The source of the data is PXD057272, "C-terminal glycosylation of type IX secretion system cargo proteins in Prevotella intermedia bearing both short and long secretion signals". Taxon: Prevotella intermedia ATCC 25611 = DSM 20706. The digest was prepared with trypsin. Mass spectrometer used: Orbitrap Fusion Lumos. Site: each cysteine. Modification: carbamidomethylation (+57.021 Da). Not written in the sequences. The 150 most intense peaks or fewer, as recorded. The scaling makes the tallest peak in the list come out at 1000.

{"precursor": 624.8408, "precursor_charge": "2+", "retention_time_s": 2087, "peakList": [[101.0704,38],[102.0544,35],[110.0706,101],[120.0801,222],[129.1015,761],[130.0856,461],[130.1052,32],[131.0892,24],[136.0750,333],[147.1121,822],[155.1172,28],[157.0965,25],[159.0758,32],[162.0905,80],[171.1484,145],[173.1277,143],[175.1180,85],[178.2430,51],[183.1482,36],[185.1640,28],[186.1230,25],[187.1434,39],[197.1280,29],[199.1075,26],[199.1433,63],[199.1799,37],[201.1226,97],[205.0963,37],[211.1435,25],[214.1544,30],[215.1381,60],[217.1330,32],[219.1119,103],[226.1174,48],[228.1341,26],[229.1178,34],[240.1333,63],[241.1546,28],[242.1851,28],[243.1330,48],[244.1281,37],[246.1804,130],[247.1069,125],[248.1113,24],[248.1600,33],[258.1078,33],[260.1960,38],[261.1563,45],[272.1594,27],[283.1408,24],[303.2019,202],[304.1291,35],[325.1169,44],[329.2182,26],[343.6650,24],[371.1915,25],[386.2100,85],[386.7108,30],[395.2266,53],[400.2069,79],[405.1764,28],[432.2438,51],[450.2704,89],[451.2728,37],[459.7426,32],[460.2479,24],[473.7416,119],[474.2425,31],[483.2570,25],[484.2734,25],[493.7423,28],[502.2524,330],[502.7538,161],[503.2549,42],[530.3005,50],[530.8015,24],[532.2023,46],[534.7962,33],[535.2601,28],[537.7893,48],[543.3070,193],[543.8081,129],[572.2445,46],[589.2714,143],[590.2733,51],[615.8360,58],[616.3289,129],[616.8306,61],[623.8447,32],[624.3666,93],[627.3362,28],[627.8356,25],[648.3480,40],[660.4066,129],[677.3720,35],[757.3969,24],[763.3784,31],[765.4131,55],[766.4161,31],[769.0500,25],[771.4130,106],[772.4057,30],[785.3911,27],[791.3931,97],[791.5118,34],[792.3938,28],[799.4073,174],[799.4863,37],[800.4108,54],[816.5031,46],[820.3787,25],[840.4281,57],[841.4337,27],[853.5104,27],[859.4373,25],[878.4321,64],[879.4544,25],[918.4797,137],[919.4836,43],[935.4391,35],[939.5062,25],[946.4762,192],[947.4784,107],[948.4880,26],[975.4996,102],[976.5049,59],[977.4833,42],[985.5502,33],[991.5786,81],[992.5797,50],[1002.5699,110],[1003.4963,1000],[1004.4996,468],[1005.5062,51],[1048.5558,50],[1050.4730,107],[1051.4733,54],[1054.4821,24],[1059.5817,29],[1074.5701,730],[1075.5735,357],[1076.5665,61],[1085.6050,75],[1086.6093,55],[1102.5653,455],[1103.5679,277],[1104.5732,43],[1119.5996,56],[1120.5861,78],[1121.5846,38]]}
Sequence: (+26.02)-YGGERPLFGVK
Estimated probability: 70%
Lower-ranked matches: none of these, probability 30%
Measured neutral mass: 1247.667 Da
Annotation:
mz,ion
1003.4963,b9
147.1121,y1
129.1015,y1-18
1074.5701,a10
1004.4996,b9 M+1
130.0856,y1-17
1102.5653,b10
1075.5735,a10 M+1
136.0750,imm(Y)
502.2524,b9^2
1103.5679,b10 M+1
120.0801,imm(F)
303.2019,y3
946.4762,b8
799.4073,b7
502.7538,b9^2 M+1
589.2714,b5
918.4797,a8
246.1804,y2
616.3289,precursor-17^2
660.4066,y6
247.1069,b2
473.7416,b8^2
1002.5699,y9
947.4784,b8 M+1
771.4130,a7
219.1119,a2
975.4996,a9
450.2704,y4
162.0905,a1
400.2069,b7^2
616.8306,precursor-17^2 M+1
976.5049,a9 M+1
615.8360,precursor-18^2
800.4108,b7 M+1
590.2733,b5 M+1
1005.5062,b9 M+2
530.3005,y10^2
816.5031,y7
572.2445,b5-17
1104.5732,b10 M+2
919.4836,a8 M+1
503.2549,b9^2 M+2
205.0963,FG internal
799.4863,y7-17
451.2728,y4 M+1
183.1482,PL-28 internal
304.1291,b3
102.0544,imm(E)
985.5502,y9-17
130.1052,y1-18 M+1
474.2425,b8^2 M+1
493.7423,b9-17^2
948.4880,b8 M+2
157.0965,GV internal
211.1435,PL internal
131.0892,y1-17 M+1
530.8015,y10^2 M+1
343.6650,b6^2
248.1113,b2 M+1